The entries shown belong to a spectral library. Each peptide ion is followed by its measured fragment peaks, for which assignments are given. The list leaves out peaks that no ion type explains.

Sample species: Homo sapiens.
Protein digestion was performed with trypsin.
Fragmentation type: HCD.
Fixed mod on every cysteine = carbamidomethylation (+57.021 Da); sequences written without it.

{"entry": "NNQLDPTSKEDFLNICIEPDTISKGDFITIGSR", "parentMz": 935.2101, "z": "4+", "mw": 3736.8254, "peakList": [[1005.00,100.00,"y18^2+"],[804.42,84.20,"y15^2+ isotope"],[803.92,70.23,"y15^2+"],[357.15,54.86,"b3"],[924.98,41.44,"y17^2+"],[868.44,37.56,"y16^2+"],[965.50,35.03,"y9"],[1118.57,33.59,"y20^2+"],[229.09,31.47,"b2"],[470.23,28.51,"b4"],[1051.86,27.93,"y28^3+"],[1061.55,27.10,"y19^2+"],[585.26,26.49,"b5"],[1180.63,26.42,"y11"],[120.08,23.35,"F immonium"],[1606.84,23.20,"y15"],[1128.23,21.80,"y30^3+ isotope"],[859.43,19.27,"y16-H2O^2+"],[340.12,18.62,"b3-NH3"],[101.07,18.52,"Q immonium"],[246.12,18.26,"IC-CO internal"],[809.37,17.43,"b14^2+ isotope"],[621.78,16.44,"b11^2+"],[274.12,15.40,"IC internal"],[1242.56,15.16,"b11"],[533.30,14.91,"y5"],[808.88,14.90,"b14^2+"],[403.16,14.38,"CIE internal"],[319.17,14.16,"y3"],[1090.20,14.09,"y29^3+"],[212.07,13.85,"b2-NH3"],[793.46,13.48,"y7"],[695.82,13.24,"b12^2+ isotope"],[1389.63,13.08,"b12"],[865.42,12.39,"b15^2+"],[200.14,12.21,"LN-CO internal"],[695.31,11.90,"b12^2+"],[751.85,11.32,"b13^2+"],[568.23,10.93,"b5-NH3"],[698.38,10.62,"y13^2+ isotope"],[697.89,9.91,"y13^2+"],[800.37,9.89,"b14-NH3^2+"],[228.13,9.85,"LN internal"],[686.80,9.67,"b12-NH3^2+"],[996.49,9.52,"y18-NH3^2+"],[1093.59,9.38,"y10"],[243.11,9.34,"NQ internal"],[133.04,9.21,"C(cam) immonium"],[1502.69,8.79,"b13"],[1175.09,8.28,"y21^2+"],[453.21,7.67,"b4-NH3"],[658.30,7.65,"PTSKED internal"],[980.48,7.30,"b9-H2O"],[743.84,7.08,"b13-NH3^2+ isotope"],[314.13,6.86,"DPT internal"],[1127.89,6.63,"y30^3+"],[388.16,6.47,"NIC internal"],[743.34,6.45,"b13-NH3^2+"],[1370.66,6.20,"y24^2+"],[216.13,6.06,"SK internal"]]}
Reliability: secure, 99%

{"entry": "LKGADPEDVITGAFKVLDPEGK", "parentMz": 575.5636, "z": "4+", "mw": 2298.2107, "peakList": [[430.23,100.00,"y4"],[129.10,79.35,"y1-H2O"],[631.34,48.24,"y12^2+"],[204.13,43.68,"y2"],[120.08,42.53,"F immonium"],[826.39,37.94,"b8"],[485.27,34.45,"b5"],[925.46,27.08,"b9"],[687.88,24.71,"y13^2+"],[580.82,19.51,"y11^2+"],[342.13,18.08,"DPE internal"],[227.10,17.22,"PE internal"],[757.41,17.09,"y7"],[187.11,15.58,"y2-NH3"],[230.11,13.95,"TGA internal"],[102.06,13.11,"E immonium"],[413.70,12.17,"b8^2+"],[658.34,12.08,"y6"],[159.08,10.04,"TG internal"],[276.17,9.69,"FK internal"],[794.93,9.57,"y15^2+"],[545.26,8.47,"y5"],[215.10,8.44,"DV internal"],[185.16,8.38,"VI-CO internal"],[242.19,8.38,"b2"],[885.50,8.38,"y8"],[187.14,7.37,"IT-CO internal"],[199.11,7.09,"PE-CO internal"],[101.07,6.96,"GA-CO internal"],[291.67,6.88,"b6^2+"],[372.19,6.68,"KGAD internal"],[711.37,6.59,"b7"],[463.23,6.53,"b9^2+"],[215.14,6.47,"IT internal"],[147.11,6.45,"y1"],[186.12,6.06,"y2-H2O"],[412.22,5.94,"y4-H2O"],[1160.63,5.66,"y11"],[377.18,5.44,"TGAF internal"],[467.26,5.42,"b5-H2O"],[737.92,4.68,"y14^2+ isotope"],[737.42,4.64,"y14^2+"],[356.19,4.34,"b7^2+"],[1032.57,4.20,"y9"],[130.09,4.11,"y1-NH3"],[516.79,3.94,"y9^2+"],[129.07,3.93,"GA internal"],[284.12,3.85,"ADP internal"],[131.08,3.79,"TG-CO internal"],[213.16,3.77,"VI internal"],[370.24,3.76,"b4"],[441.20,3.72,"PEDV internal"],[552.31,3.69,"y10^2+"],[244.09,3.53,"GAD internal"],[333.18,3.52,"y3"],[457.16,3.51,"DPED internal"],[456.28,3.46,"KVLD internal"],[907.45,3.34,"b9-H2O"]]}
Reliability: probable, 90%

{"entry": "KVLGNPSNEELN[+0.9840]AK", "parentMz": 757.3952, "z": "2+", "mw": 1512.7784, "peakList": [[129.10,100.00,"y1-H2O"],[1002.47,42.52,"y9"],[218.15,41.86,"y2"],[495.29,30.68,"b5-NH3"],[147.11,21.89,"y1"],[1286.62,21.40,"y12"],[1173.54,17.98,"y11"],[341.25,14.00,"b3"],[1296.64,12.68,"b12"],[333.18,12.36,"y3"],[228.17,11.76,"b2"],[748.89,10.56,"prec-NH3^2+"],[130.09,10.27,"y1-NH3"],[512.32,8.85,"b5"],[748.39,8.80,"prec-H2O^2+"],[446.26,8.08,"y4"],[285.16,6.97,"LGN internal"],[101.11,6.51,"a1"],[1068.53,6.50,"b10"],[1385.69,6.12,"y13"],[323.24,5.87,"b3-H2O"],[1116.52,5.71,"y10"],[200.14,5.59,"y2-H2O"],[1181.61,5.20,"b11"],[398.28,5.04,"b4"],[185.16,5.01,"VL-CO internal"],[210.16,4.78,"b2-H2O"],[213.16,4.76,"VL internal"],[501.74,4.32,"y9^2+"],[313.26,4.30,"a3"],[575.30,3.63,"y5"],[200.18,3.62,"a2"],[905.42,3.58,"y8"],[1367.68,3.46,"b13"],[382.21,3.15,"LGNP internal"],[939.49,3.14,"b9"],[211.14,3.10,"b2-NH3"],[984.46,3.08,"y9-H2O"],[315.17,3.01,"y3-H2O"],[818.39,2.94,"y7"],[643.82,2.53,"y12^2+"],[428.18,2.26,"PSNE internal"],[201.12,2.19,"y2-NH3"],[810.45,2.17,"b8"],[557.22,2.14,"PSNEE internal"],[670.30,2.13,"PSNEEL internal"],[484.32,2.12,"a5"],[384.22,1.98,"VLGN internal"],[635.30,1.96,"y12-NH3^2+"],[693.35,1.92,"y13^2+"],[534.77,1.91,"b10^2+"],[324.23,1.82,"b3-NH3"],[102.06,1.76,"E immonium"],[704.35,1.76,"y6"],[171.11,1.66,"LG internal"],[370.28,1.58,"a4"],[634.81,1.41,"y12-H2O^2+"],[185.09,1.39,"PS internal"],[1099.49,1.37,"y10-NH3"]]}
Reliability: secure, 99%